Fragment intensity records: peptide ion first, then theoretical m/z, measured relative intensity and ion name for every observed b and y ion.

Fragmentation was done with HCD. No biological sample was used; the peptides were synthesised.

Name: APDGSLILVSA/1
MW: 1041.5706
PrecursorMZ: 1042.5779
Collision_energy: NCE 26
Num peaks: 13
169.10 2 b2
276.16 1 y3
284.12 1 b3
341.15 3 b4
389.24 1 y4
428.18 9 b5
502.32 1 y5
541.26 46 b6
654.35 99 b7
767.43 100 b8
866.50 97 b9
953.53 16 b10
971.54 4 y10

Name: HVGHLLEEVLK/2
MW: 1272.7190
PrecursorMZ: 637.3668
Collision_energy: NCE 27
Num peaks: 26
147.11 17 y1
237.13 70 b2
260.20 14 y2
294.16 7 b3
359.27 8 y3
393.72 1 b7²⁺
431.21 4 b4
458.24 25 b8²⁺
488.31 7 y4
490.79 3 y8²⁺
507.77 29 b9²⁺
519.30 5 y9²⁺
544.30 8 b5
564.31 8 b10²⁺
568.84 29 y10²⁺
617.35 4 y5
657.38 11 b6
730.43 8 y6
786.43 6 b7
843.52 8 y7
915.47 13 b8
980.58 8 y8
1014.54 25 b9
1037.60 100 y9
1127.62 17 b10
1136.67 12 y10

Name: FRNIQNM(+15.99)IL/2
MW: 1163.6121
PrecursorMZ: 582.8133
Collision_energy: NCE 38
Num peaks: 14
132.10 7 y1
245.19 9 y2
266.16 3 b4²⁺
304.18 9 b2
330.18 11 b5²⁺
387.21 14 b6²⁺
392.22 1 y3
418.22 20 b3
460.72 8 b7²⁺
531.30 27 b4
659.36 64 b5
773.41 100 b6
920.44 26 b7
1033.52 1 b8

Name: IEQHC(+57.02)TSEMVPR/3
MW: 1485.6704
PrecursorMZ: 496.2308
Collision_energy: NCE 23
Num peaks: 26
175.12 6 y1
186.12 5 y3²⁺
243.13 45 b2
251.64 11 y4²⁺
272.17 56 y2
316.17 3 y5²⁺
334.64 6 b5²⁺
359.68 4 y6²⁺
371.24 38 y3
385.17 13 b6²⁺
428.68 11 b7²⁺
493.21 38 b8²⁺
502.28 97 y4
508.25 6 b4
558.75 25 y9²⁺
631.32 58 y5
656.79 3 b11²⁺
668.28 3 b5
687.30 100 y11²⁺
718.36 32 y6
769.33 9 b6
819.40 8 y7
856.36 11 b7
979.43 8 y8
985.40 23 b8
1116.44 9 b9

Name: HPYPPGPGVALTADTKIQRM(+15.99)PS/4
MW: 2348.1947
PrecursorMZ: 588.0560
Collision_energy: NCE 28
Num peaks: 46
106.05 2 y1
203.10 17 y2
235.12 11 b2
248.12 3 b4²⁺
296.65 3 b5²⁺
325.16 2 b6²⁺
373.68 7 b7²⁺
374.19 2 y6²⁺
388.20 2 y10³⁺
398.18 12 b3
402.20 30 b8²⁺
421.88 2 y11³⁺
438.24 12 y7²⁺
451.73 37 b9²⁺
459.58 2 y12³⁺
487.25 19 b10²⁺
488.77 20 y8²⁺
495.24 11 b4
506.24 4 y4
516.28 2 y14³⁺
535.29 4 y15³⁺
543.79 3 b11²⁺
546.28 16 y9²⁺
567.64 37 y16³⁺
581.80 38 y10²⁺
594.31 4 b12²⁺
619.00 1 y18³⁺
632.32 100 y11²⁺
634.30 9 y5
649.31 49 b6
651.35 6 y19³⁺
688.86 72 y12²⁺
716.37 3 b20³⁺
724.38 85 y13²⁺
747.38 9 y6
773.92 11 y14²⁺
802.43 25 y15²⁺
803.38 52 b8
850.95 7 y16²⁺
875.48 3 y7
879.46 7 y17²⁺
902.45 13 b9
927.99 2 y18²⁺
973.49 14 b10
976.52 4 y8
1091.55 2 y9

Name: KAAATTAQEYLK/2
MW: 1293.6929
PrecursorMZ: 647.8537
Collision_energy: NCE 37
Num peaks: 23
147.11 100 y1
200.14 36 b2
260.20 68 y2
271.18 36 b3
308.18 4 b7²⁺
342.21 32 b4
423.26 76 y3
436.73 8 b9²⁺
443.26 12 b5
544.31 16 b6
552.30 52 y4
615.35 28 b7
680.36 32 y5
743.40 28 b8
751.40 40 y6
852.45 44 y7
872.45 56 b9
953.49 48 y8
1024.53 36 y9
1035.51 16 b10
1095.57 56 y10
1148.59 8 b11
1166.61 48 y11

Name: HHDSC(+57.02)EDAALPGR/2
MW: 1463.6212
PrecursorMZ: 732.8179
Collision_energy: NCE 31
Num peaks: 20
175.12 4 y1
275.13 61 b2
329.19 31 y3
390.15 8 b3
442.28 6 y4
476.66 3 b8²⁺
477.18 2 b4
513.31 4 y5
584.35 25 y6
664.29 100 y12²⁺
699.38 10 y7
828.42 7 y8
881.28 12 b7
952.32 2 b8
988.45 10 y9
1023.36 5 b9
1075.48 34 y10
1136.44 12 b10
1190.51 84 y11
1327.57 12 y12

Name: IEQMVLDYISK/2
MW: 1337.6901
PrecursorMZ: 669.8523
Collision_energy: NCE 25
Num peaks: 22
147.11 7 y1
234.14 25 y2
243.13 74 b2
347.23 10 y3
371.19 68 b3
419.24 6 y7²⁺
484.76 2 y8²⁺
502.23 19 b4
510.29 23 y4
548.79 48 y9²⁺
601.30 20 b5
613.31 9 y10²⁺
625.32 47 y5
714.39 5 b6
738.40 100 y6
829.41 2 b7
837.47 73 y7
968.51 77 y8
992.48 4 b8
1096.57 75 y9
1105.56 2 b9
1225.61 18 y10

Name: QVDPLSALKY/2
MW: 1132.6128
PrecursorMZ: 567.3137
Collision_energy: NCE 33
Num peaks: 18
182.08 28 y1
228.13 26 b2
310.18 89 y2
343.16 13 b3
396.24 74 y7²⁺
423.26 23 y3
453.75 8 y8²⁺
476.78 14 b9²⁺
494.30 27 y4
553.30 2 b5
581.33 82 y5
640.33 1 b6
694.41 19 y6
711.37 9 b7
791.47 100 y7
824.45 7 b8
906.49 66 y8
1005.56 8 y9

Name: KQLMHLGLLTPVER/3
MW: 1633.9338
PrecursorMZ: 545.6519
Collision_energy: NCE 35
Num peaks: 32
175.12 30 y1
250.65 23 y4²⁺
251.15 11 b4²⁺
257.16 3 b2
301.17 5 y5²⁺
304.16 5 y2
319.68 25 b5²⁺
370.24 4 b3
376.22 8 b6²⁺
403.23 10 y3
404.73 40 b7²⁺
461.27 24 b8²⁺
500.28 100 y4
501.29 32 b4
517.81 7 b9²⁺
567.84 10 y10²⁺
568.34 8 b10²⁺
601.33 59 y5
633.36 2 y11²⁺
638.34 38 b5
689.90 4 y12²⁺
714.41 45 y6
751.43 3 b6
753.93 3 y13²⁺
808.45 9 b7
827.50 15 y7
884.52 63 y8
921.53 10 b8
997.60 15 y9
1034.62 3 b9
1134.66 3 y10
1135.67 2 b10

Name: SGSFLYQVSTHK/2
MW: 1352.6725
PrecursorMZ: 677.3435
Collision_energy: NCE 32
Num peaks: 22
145.06 14 b2
147.11 8 y1
232.09 40 b3
284.17 30 y2
379.16 21 b4
385.22 16 y3
431.72 6 y7²⁺
472.25 43 y4
488.27 7 y8²⁺
492.25 16 b5
561.80 8 y9²⁺
571.32 34 y5
605.32 6 y10²⁺
633.83 3 y11²⁺
655.31 4 b6
699.38 32 y6
783.37 2 b7
862.44 100 y7
882.44 2 b8
975.53 40 y8
1122.59 8 y9
1209.63 2 y10